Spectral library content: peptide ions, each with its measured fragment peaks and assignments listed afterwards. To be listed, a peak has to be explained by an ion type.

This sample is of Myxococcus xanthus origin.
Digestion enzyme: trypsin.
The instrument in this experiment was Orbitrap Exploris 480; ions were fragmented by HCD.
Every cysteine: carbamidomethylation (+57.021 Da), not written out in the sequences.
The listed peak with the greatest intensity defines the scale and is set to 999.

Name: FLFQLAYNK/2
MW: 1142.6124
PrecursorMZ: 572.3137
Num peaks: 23
250.121 20 YN-CO internal
261.158 669 b2
276.134 299 FQ internal
278.113 34 YN internal
313.187 51 QLA internal
348.194 23 LAY internal
360.195 58 y6-NH3++
389.221 127 LFQ internal
407.197 23 y3-NH3
408.229 50 b3
424.219 292 y3
433.723 34 y7-NH3++
442.240 46 y7++
462.237 21 LAYN internal
495.257 335 y4
536.285 26 b4
608.341 467 y5
719.373 234 y6-NH3
736.402 252 y6
865.460 36 b7-H2O
866.441 65 b7-NH3
883.468 999 b7
996.554 128 y8
Estimated probability: 0.99